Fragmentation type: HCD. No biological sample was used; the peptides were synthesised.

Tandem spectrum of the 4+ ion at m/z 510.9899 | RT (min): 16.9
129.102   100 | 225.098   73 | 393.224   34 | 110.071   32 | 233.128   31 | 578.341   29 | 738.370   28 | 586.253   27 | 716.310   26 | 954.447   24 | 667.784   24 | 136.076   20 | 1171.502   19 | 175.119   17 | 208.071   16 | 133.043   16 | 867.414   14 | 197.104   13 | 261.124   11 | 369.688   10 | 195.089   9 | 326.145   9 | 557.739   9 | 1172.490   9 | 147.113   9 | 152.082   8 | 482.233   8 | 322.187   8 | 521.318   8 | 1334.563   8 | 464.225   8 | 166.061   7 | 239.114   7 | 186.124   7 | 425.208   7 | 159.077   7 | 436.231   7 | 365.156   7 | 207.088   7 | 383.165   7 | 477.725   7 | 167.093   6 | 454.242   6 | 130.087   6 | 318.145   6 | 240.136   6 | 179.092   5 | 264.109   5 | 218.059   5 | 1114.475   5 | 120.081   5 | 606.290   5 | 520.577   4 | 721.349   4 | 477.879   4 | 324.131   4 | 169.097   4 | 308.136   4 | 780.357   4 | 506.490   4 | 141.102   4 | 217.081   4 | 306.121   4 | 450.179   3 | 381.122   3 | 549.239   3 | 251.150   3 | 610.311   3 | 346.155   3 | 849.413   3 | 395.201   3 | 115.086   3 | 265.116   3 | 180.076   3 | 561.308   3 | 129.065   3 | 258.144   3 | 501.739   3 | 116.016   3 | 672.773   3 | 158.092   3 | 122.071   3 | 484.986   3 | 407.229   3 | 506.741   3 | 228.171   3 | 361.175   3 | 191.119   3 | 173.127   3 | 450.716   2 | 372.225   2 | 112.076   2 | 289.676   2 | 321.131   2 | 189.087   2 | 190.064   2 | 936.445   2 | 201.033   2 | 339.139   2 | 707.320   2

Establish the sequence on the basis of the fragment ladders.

Given a precursor m/z of 510.9899 and a charge of 4+, the neutral mass equals 2039.930 Da.

y ladder, read from the C-terminal end, beginning with water plus a proton (19.018):
y1 175.119: +156.101 = R
y2 322.187: +147.068 = F
y3 393.224: +71.037 = A
y4 521.318: +128.094 = K
y5 578.341: +57.023 = G
y6 738.370: +160.029 = C(+57.02)
y7 867.414: +129.044 = E
y8 954.447: +87.033 = S
y9 1114.475: +160.028 = C(+57.02)
y10 1171.502: +57.027 = G
y11 1334.563: +163.061 = Y
Last y -> MH+ (whole peptide): 706.37 = unidentified residues

Start at 1.007 (a proton) and follow the b series from the N-terminus:
b2 225.098: +224.091 = a gap that fits H + S (order open)
b3 326.145: +101.047 = T
b4 383.165: +57.020 = G
b5 482.233: +99.068 = V

The complement of y 1334.563 lies 225.15 from b 482.233: a gap that fits K + P (order open)

Putting the steps together: [224.091 Da]TGV[225.15 Da]YGC[Carbamidomethyl]SEC[Carbamidomethyl]GKAFR. This is not a full sequence.

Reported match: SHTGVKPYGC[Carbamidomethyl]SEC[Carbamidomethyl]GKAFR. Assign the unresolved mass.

224.091 Da is SH, whose residues add up to 224.091.
225.15 Da is KP, whose residues add up to 225.148.
Peptide mass: 2039.931 Da (calculated).

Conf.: 0.99
Identified fragments:
- y1, 175.119
- y2, 322.187
- y3, 393.224
- y4, 521.318
- y5, 578.341
- y5^2+, 289.676
- y6, 738.370
- y6^2+, 369.688
- y7, 867.414
- y8, 954.447
- y8^2+, 477.725
- y9, 1114.475
- y9^2+, 557.739
- y10, 1171.502
- y10^2+, 586.253
- y11, 1334.563
- y11^2+, 667.784
- y12^2+, 716.310
- y12^3+, 477.879
- y13^2+, 780.357
- y13^3+, 520.577
- y16^3+, 606.290
- b2, 225.098
- b3, 326.145
- b4, 383.165
- b5, 482.233
- y1-NH3, 158.092
- y5-NH3, 561.308
- y6-NH3, 721.349
- y6-NH3^2+, 361.175
- y7-H2O, 849.413
- y7-H2O^2+, 425.208
- y8-H2O, 936.445
- b2-H2O, 207.088
- b3-H2O, 308.136
- b4-H2O, 365.156
- b5-H2O, 464.225
- a2, 197.104
- a5, 454.242
- precursor-H2O^4+, 506.490
- int. TG, 159.077
- int. GK, 186.124
- int. SE-CO, 189.087
- int. GC[Carbamidomethyl]-CO, 190.064
- int. SE, 217.081
- int. GC[Carbamidomethyl], 218.059
- int. VK, 228.171
- int. PY-CO, 233.128
- int. HT, 239.114
- int. TGV-H2O, 240.136
- int. TGV, 258.144
- int. PY, 261.124
- int. PYG, 318.145
- int. C[Carbamidomethyl]GK, 346.155
- int. YGC[Carbamidomethyl], 381.122
- int. HTGV, 395.201
- immonium H, 110.071
- immonium F, 120.081
- immonium C(cam), 133.043
- immonium Y, 136.076
- precursor-H2O^4+ isotope, 506.741